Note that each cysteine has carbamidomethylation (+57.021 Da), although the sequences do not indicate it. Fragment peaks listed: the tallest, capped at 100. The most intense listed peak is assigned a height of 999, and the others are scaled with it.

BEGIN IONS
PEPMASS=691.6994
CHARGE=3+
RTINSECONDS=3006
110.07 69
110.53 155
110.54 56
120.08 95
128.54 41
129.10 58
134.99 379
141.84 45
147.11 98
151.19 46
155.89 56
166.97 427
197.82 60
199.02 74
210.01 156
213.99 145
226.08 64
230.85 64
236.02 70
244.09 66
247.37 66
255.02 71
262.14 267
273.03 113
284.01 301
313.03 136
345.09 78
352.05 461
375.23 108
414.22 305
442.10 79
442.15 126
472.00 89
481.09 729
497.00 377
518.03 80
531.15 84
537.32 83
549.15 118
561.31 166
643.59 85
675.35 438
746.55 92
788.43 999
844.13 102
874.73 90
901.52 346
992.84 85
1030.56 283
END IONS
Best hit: [+43.0058]-QKILDKCNEIINWLDK (85%)
Chemical formula: C91H149N25O28S | Monoisotopic mass: 2072.0725 Da | Error: +1.9 ppm | Bond coverage: 8 of 15 | Protein: Heat shock cognate 71 kDa protein (HSPA8, P11142) | Observed mass: 2072.076 Da | Residues whose order the peaks leave open: Q1-N8
Labelled peaks: y1 (147.11), y2 (262.14), y3 (375.23), y4 (561.31), y5 (675.35), y6 (788.43), y7 (901.52), y8 (1030.56), y1-H2O (129.10), INW internal (414.22)

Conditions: The sample derives from Homo sapiens. Cleavage enzyme: trypsin. Fragmentation used: HCD.